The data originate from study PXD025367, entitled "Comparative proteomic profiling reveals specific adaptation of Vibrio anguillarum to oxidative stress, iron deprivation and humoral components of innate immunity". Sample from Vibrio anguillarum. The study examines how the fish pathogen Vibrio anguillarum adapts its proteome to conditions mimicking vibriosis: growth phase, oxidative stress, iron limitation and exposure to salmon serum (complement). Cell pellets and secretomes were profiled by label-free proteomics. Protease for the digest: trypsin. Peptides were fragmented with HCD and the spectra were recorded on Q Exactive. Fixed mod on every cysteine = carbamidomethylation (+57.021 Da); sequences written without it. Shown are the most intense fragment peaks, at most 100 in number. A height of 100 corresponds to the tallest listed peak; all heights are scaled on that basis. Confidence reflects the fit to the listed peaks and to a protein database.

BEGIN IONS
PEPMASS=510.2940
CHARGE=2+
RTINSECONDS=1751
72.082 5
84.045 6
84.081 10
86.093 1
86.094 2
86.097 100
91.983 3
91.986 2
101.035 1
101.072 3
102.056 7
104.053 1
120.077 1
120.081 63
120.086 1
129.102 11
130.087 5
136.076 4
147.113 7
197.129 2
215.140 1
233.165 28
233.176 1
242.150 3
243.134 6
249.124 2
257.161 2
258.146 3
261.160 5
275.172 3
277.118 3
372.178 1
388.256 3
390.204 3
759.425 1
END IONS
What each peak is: 147.113 = y(1) +K, 275.172 = y(2) +Q, 388.256 = y(3) +L, 759.425 = y(6) +ELE, 261.160 = b(2) +LF, 390.204 = b(3) +E, 129.102 = y(1)-18, 130.087 = y(1)-17, 257.161 = y(2)-18, 258.146 = y(2)-17, 233.165 = a(2), 215.140 = int EL-28, 242.150 = int LQ, 243.134 = int EL, 249.124 = int FE-28, 277.118 = int FE, 372.178 = int ELE, 84.045 = imm. E-18, 84.081 = imm. K-17, 86.097 = imm. L/I, 101.072 = imm. Q, 102.056 = imm. E, 120.081 = imm. F
Candidate peptides:
1) LFELELQK (high)
Modified residues: none
Mass error: +3.5 ppm
Bonds covered: 5 of 7
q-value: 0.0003
Source protein: Peptide chain release factor 2 (prfB, A0A3M7LTS0)
Precursor neutral mass: 1018.573 Da